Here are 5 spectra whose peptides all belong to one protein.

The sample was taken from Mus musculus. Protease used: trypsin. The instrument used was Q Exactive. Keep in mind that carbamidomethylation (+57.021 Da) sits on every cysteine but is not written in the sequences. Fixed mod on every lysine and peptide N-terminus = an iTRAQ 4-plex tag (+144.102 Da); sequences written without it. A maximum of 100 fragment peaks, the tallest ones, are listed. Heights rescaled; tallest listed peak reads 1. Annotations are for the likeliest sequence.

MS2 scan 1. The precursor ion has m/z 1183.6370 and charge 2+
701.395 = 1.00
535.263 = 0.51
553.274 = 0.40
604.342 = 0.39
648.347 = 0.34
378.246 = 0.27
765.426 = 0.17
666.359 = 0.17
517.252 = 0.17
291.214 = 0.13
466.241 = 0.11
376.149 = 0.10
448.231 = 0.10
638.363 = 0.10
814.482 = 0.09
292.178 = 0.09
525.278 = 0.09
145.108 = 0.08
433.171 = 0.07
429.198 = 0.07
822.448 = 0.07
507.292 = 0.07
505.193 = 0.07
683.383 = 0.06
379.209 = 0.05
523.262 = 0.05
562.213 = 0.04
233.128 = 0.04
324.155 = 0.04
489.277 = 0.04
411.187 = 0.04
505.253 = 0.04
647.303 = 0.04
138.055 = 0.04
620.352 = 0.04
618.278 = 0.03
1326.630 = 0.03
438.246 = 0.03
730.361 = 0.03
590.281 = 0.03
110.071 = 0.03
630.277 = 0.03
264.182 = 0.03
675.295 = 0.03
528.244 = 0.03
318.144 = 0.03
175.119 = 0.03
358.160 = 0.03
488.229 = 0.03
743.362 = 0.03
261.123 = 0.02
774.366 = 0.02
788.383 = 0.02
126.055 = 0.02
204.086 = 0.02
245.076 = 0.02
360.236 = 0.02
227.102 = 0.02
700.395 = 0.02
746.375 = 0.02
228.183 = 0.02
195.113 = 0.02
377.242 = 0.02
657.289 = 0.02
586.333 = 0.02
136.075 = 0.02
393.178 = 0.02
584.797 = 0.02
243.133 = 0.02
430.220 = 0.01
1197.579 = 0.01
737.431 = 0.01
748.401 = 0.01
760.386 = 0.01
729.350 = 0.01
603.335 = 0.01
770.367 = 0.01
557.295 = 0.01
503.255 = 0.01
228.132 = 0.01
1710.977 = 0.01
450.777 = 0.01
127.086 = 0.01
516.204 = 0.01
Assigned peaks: {"y1": 291.21, "y2": 378.25, "y3": 507.29, "y4": 604.34, "y5": 701.40, "y6": 814.48, "b1": 292.18, "b2": 379.21, "b3": 466.24, "b4": 553.27, "b5": 666.36, "b6": 765.43, "b7": 822.45, "b10": 1197.58, "b11": 1326.63, "y2-H2O": 360.24, "y3-H2O": 489.28, "y4-H2O": 586.33, "y5-H2O": 683.38, "b3-H2O": 448.23, "b4-H2O": 535.26, "b5-H2O": 648.35, "a1": 264.18, "a3": 438.25, "a4": 525.28, "a5": 638.36, "a6": 737.43, "int PP": 195.11, "int PE": 227.10, "int PY-CO": 233.13, "int EI": 243.13, "int DE": 245.08, "int PY": 261.12, "int GPY": 318.14, "int PPE": 324.16, "int DEI": 358.16, "int PYD": 376.15, "int PPES": 411.19, "int GPYD": 433.17, "int PYDE": 505.19, "int PYDEI": 618.28, "Y immonium": 136.08, "whole tag": 145.11}
Ranking:
#1 FSSSIVGPYDEIILPPESK (confidence 99%)

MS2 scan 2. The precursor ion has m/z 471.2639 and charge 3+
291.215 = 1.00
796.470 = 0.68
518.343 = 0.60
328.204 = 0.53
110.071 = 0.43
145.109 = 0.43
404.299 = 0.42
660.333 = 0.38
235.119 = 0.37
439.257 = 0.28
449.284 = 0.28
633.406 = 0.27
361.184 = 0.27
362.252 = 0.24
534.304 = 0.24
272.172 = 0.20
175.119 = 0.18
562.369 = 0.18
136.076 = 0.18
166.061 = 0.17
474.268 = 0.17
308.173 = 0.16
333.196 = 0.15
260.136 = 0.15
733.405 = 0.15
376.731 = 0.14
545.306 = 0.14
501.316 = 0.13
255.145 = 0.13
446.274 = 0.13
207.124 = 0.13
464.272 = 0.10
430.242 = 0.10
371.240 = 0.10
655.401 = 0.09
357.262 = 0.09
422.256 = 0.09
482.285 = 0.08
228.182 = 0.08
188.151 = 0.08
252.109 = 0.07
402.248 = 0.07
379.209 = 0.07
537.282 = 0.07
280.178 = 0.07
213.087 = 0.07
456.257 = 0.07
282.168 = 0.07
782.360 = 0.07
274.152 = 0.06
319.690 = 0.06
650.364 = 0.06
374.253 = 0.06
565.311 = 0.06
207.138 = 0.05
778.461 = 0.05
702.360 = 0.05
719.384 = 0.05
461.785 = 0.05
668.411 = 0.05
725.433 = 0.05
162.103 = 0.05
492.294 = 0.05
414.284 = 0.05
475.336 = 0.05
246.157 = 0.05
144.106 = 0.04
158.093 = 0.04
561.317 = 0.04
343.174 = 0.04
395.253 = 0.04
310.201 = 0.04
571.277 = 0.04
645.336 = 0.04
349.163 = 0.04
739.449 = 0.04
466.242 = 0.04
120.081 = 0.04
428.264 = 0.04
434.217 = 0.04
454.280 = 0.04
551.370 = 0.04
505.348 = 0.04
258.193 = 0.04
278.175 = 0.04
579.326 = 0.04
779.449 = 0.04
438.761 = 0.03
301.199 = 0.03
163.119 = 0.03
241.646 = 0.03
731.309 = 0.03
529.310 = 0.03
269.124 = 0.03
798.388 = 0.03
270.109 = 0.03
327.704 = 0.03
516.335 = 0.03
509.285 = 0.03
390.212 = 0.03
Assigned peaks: {"y1": 291.22, "y2": 404.30, "y3": 518.34, "y4": 655.40, "y4(2+)": 328.20, "y5(2+)": 376.73, "b1": 260.14, "b2": 361.18, "b3": 474.27, "b4": 545.31, "b5": 660.33, "y3-NH3": 501.32, "y4-NH3(2+)": 319.69, "b2-H2O": 343.17, "b3-H2O": 456.26, "a3": 446.27, "int PHN": 349.16, "H immonium": 110.07, "whole tag": 145.11}
Ranking:
#1 DTIADPHNLK (confidence 99%)

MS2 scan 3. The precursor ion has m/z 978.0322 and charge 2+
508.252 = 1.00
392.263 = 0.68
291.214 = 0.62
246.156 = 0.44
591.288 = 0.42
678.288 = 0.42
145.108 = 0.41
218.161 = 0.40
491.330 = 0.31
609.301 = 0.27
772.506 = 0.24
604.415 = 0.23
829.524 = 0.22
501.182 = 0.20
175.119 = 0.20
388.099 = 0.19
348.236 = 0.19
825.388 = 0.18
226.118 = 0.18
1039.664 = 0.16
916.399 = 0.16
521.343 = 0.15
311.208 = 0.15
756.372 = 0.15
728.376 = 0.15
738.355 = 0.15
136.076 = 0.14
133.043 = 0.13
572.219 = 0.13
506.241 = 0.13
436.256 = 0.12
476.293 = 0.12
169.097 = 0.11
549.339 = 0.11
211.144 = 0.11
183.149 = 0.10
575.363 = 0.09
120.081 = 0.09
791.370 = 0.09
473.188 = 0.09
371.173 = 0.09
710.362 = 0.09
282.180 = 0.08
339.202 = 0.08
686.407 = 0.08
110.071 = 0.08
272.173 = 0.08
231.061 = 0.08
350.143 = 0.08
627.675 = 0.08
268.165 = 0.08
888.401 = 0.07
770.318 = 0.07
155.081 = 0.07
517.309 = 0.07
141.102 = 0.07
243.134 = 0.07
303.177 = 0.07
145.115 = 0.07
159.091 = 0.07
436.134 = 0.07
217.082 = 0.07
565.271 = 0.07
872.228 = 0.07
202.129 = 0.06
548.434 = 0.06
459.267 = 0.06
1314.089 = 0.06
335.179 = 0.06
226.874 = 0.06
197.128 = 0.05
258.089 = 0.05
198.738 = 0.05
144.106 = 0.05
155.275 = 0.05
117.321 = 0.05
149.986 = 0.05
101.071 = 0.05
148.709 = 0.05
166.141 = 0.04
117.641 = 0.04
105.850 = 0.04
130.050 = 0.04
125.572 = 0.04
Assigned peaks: {"y1": 291.21, "y2": 392.26, "y3": 491.33, "y4": 604.42, "y6": 772.51, "y7": 829.52, "y9": 1039.66, "b1": 246.16, "b3": 508.25, "b4": 609.30, "b5": 756.37, "b6": 916.40, "b4-H2O": 591.29, "b5-H2O": 738.36, "a1": 218.16, "a5": 728.38, "a6": 888.40, "int PA-CO": 141.10, "int GP": 155.08, "int PA": 169.10, "int PL-CO": 183.15, "int PL": 211.14, "int DT": 217.08, "int GPA": 226.12, "int CP": 258.09, "int PLG": 268.17, "int PAL": 282.18, "int LGPA": 339.20, "int CPL": 371.17, "int PLGPA": 436.26, "int PLGPAL": 549.34, "F immonium": 120.08, "C(cam) immonium": 133.04, "whole tag": 145.11}
Ranking:
#1 TFDTFCPLGPALVTK (confidence 99%)

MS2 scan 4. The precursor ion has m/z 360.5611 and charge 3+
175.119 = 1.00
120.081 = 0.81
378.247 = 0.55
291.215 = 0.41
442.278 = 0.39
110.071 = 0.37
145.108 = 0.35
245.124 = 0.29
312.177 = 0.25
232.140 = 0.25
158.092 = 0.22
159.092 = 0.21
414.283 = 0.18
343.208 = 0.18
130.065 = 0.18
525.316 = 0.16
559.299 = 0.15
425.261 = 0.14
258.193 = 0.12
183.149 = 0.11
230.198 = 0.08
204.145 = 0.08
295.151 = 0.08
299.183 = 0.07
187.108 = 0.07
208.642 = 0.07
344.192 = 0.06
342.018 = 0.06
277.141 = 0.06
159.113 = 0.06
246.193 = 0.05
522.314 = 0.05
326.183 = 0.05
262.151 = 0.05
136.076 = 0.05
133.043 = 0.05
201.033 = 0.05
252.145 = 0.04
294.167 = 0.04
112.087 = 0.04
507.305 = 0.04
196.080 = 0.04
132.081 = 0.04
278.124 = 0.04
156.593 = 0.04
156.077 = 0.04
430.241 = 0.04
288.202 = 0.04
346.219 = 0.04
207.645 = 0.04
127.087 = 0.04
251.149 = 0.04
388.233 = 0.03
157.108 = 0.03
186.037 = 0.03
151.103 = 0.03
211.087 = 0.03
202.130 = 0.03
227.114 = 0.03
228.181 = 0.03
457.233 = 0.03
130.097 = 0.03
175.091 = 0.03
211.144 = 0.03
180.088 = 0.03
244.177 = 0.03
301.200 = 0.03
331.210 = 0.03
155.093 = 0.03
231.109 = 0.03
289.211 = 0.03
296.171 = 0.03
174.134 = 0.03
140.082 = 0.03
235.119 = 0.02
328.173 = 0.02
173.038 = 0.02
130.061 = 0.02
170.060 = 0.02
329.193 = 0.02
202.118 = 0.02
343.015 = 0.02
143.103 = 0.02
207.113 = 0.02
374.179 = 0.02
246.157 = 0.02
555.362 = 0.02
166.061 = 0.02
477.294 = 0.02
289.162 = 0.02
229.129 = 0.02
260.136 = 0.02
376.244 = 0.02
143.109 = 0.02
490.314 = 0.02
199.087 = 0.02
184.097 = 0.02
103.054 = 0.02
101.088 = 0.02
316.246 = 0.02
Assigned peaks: {"y1": 291.22, "y2": 378.25, "y3": 525.32, "y5(2+)": 376.24, "b1": 232.14, "b2": 329.19, "b3": 442.28, "b4": 555.36, "y3-H2O": 507.31, "a1": 204.15, "a2": 301.20, "a3": 414.28, "F immonium": 120.08, "whole tag": 145.11}
Ranking:
#1 SPIIFSK (confidence 95%)

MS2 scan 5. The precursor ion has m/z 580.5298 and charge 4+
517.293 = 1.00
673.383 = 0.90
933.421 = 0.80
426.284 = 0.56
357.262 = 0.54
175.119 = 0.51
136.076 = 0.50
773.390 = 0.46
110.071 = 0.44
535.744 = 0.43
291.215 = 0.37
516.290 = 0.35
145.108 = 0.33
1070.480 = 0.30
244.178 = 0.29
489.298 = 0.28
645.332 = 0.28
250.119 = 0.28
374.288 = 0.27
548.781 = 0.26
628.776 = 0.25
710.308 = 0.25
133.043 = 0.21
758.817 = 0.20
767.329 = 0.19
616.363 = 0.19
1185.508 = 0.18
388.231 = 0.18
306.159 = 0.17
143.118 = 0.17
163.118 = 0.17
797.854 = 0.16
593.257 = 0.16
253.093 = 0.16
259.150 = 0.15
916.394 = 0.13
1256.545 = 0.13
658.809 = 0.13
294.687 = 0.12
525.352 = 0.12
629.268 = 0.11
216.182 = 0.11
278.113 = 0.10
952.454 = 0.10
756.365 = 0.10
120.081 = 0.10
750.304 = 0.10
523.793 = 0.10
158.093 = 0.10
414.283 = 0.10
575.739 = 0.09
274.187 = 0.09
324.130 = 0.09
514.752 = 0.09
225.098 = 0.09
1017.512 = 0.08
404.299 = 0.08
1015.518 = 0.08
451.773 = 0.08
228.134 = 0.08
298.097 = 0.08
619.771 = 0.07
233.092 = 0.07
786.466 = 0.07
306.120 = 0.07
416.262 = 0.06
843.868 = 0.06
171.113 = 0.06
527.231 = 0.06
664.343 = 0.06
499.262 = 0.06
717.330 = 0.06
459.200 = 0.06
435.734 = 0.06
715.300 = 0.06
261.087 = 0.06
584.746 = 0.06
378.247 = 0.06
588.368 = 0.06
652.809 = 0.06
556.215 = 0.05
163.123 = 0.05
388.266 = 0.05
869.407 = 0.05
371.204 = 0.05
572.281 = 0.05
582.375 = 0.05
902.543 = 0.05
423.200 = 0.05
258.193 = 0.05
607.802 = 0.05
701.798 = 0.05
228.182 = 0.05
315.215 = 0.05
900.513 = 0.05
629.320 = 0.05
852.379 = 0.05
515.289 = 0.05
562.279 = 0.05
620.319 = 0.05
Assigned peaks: {"y1": 175.12, "y2": 274.19, "y3": 388.23, "y4": 516.29, "y5": 645.33, "y6": 773.39, "y7": 933.42, "y8": 1070.48, "y8(2+)": 535.74, "y9": 1185.51, "y9(2+)": 593.26, "y10": 1256.55, "y10(2+)": 628.78, "y11(2+)": 710.31, "y12(2+)": 767.33, "y14(2+)": 852.38, "b1": 244.18, "b2": 357.26, "b3": 517.29, "b4": 616.36, "b5": 673.38, "b6": 786.47, "b7": 900.51, "y1-NH3": 158.09, "y3-NH3": 371.20, "y4-NH3": 499.26, "y6-NH3": 756.37, "y7-NH3": 916.39, "y8-NH3(2+)": 527.23, "y9-NH3(2+)": 584.75, "y10-H2O(2+)": 619.77, "y11-NH3(2+)": 701.80, "y12-NH3(2+)": 758.82, "y14-NH3(2+)": 843.87, "a1": 216.18, "a3": 489.30, "a4": 588.37, "int GL-CO": 143.12, "int GL": 171.11, "int DH-CO": 225.10, "int LN": 228.13, "int NY-CO": 250.12, "int DH": 253.09, "int NY": 278.11, "int HC": 298.10, "int ADH": 324.13, "H immonium": 110.07, "C(cam) immonium": 133.04, "Y immonium": 136.08, "whole tag": 145.11}
Ranking:
#1 VICVGLNYADHCQEQNVR (confidence 99%)

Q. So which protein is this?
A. Oxaloacetate tautomerase Fahd2a, mitochondrial (Fahd2a, Q3TC72).

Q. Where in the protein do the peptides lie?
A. VICVGLNYADHCQEQNVR (108-125), SPIIFSK (129-135), FSSSIVGPYDEIILPPESK (136-154), TFDTFCPLGPALVTK (209-223), DTIADPHNLK (224-233).

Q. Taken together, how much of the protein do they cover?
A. Coverage 22% (69/313 residues).